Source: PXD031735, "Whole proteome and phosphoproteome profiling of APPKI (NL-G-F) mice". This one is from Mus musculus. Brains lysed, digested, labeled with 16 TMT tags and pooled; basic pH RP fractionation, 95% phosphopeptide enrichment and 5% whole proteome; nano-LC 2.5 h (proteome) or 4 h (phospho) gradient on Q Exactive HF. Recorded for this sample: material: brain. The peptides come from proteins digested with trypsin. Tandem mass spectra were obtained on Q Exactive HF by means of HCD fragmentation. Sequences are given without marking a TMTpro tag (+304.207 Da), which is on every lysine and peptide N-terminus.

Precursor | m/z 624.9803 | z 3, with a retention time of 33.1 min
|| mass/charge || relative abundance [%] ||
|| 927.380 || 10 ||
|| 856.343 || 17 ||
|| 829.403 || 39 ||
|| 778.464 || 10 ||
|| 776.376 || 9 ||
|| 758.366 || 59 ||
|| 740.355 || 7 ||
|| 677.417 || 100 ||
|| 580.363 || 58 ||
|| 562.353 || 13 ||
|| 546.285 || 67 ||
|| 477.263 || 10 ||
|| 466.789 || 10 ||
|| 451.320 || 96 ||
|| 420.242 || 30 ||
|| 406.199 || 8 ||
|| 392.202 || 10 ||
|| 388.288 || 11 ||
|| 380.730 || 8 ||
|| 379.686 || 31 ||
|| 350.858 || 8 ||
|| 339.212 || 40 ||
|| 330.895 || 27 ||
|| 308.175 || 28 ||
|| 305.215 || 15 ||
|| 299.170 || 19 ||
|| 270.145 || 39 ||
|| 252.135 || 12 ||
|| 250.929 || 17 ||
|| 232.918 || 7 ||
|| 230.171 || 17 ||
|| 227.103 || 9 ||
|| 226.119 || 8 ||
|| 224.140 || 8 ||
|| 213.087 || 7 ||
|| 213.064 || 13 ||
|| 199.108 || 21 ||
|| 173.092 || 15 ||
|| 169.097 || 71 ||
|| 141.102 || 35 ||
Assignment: DGS(+79.97)PDAPATPEK - 99%
Elemental formula: C65[13C]14H128N15[15N]4O30P; Calculated mass: 1871.9163 Da; Precursor mass error: +1.5 ppm; Share of listed intensity explained: 77%; Bonds covered: 8 of 11; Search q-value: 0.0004; Source protein: Microtubule-associated protein 2 (Map2, P20357); Location: 1350-1361; Species: Mus musculus; Neutral mass: 1871.919 Da; Order taken from the database: S3-D5, P7-A8
Identified fragments: [(677.417, "y3"), (451.320, "y1"), (169.097, "int(AP)"), (546.285, "b3-H3PO4"), (758.366, "b5-H3PO4"), (580.363, "y2"), (339.212, "y3^2"), (829.403, "b6-H3PO4"), (270.145, "int(PAT)"), (141.102, "int(AP-CO)"), (420.242, "b1"), (199.108, "int(TP)"), (856.343, "b5"), (305.215, "intact tag"), (173.092, "int(AT)"), (562.353, "y2-H2O"), (252.135, "int(PAT-H2O)"), (927.380, "b6"), (778.464, "y4"), (477.263, "b2"), (227.103, "int(PE)"), (380.730, "y4-H2O^2"), (213.087, "int(PD)")]